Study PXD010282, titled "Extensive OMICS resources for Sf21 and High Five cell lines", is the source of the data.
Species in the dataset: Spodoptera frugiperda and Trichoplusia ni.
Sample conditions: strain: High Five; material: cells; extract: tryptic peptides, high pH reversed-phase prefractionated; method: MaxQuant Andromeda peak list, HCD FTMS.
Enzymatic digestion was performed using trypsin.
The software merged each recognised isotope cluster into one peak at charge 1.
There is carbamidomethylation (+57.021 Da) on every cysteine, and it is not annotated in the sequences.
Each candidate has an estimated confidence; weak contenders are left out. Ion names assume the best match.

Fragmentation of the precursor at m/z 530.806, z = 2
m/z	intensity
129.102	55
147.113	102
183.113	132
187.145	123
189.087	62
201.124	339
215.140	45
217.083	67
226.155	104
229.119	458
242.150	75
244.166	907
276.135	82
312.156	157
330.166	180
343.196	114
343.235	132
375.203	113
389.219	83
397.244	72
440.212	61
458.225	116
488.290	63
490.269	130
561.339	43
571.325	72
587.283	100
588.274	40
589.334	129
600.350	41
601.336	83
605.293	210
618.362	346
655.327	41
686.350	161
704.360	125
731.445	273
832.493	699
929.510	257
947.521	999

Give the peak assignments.
- y1 +K, 147.113
- y2 +P, 244.166
- y3 +V, 343.235
- y5 +QF, 618.362
- y6 +L, 731.445
- y7 +T, 832.493
- y8 +D, 947.521
- b2 +ID, 229.119
- b3 +T, 330.166
- y1-H2O, 129.102
- y2-H2O, 226.155
- y5-NH3, 601.336
- y8-H2O, 929.510
- b3-H2O, 312.156
- a2, 201.124
- int TL-CO, 187.145
- int DT-CO, 189.087
- int TL, 215.140
- int DT, 217.083
- int LQ, 242.150
- int QF, 276.135
- int TLQ, 343.196
- int QFV, 375.203
- int LQF, 389.219
- int DTLQ, 458.225
- int LQFV, 488.290
- int TLQF, 490.269

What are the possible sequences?
IDTLQFVPK, 99%